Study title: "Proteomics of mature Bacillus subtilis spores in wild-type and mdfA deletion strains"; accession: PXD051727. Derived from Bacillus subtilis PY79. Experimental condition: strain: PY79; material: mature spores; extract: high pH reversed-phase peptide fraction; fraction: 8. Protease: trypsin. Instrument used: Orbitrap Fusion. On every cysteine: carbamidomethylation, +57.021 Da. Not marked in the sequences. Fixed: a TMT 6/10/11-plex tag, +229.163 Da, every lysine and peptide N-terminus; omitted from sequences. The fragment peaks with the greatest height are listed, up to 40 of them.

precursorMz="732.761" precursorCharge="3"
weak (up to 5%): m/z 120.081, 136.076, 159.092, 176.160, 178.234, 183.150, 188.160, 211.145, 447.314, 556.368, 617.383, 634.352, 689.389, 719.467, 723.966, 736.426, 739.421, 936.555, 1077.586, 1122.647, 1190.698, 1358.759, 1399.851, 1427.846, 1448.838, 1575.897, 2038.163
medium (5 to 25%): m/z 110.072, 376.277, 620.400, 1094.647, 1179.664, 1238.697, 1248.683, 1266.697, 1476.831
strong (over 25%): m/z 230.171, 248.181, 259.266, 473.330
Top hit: EKYGWGSPLVFPK picked at isotope +1
Reliability: 0.90
Could also be: nothing close
Mods: only the fixed ones
Calculated monoisotopic mass: 2194.2759 Da
Explained intensity: 44%
Backbone bonds with an ion: 8 of 12
Neutral mass: 2195.261 Da (M+1 peak)
Matched peaks:
376.277,y(1)
473.330,y(2)
620.400,y(3)
719.467,y(4)
936.555,b(4)
1122.647,b(5)
1179.664,b(6)
1266.697,b(7)
1476.831,b(9)
1575.897,b(10)
1248.683,b(7)-H2O
1094.647,a(5)
1238.697,a(7)
1448.838,a(9)
120.081,immonium F
136.076,immonium Y
159.092,immonium W
230.171,cleaved tag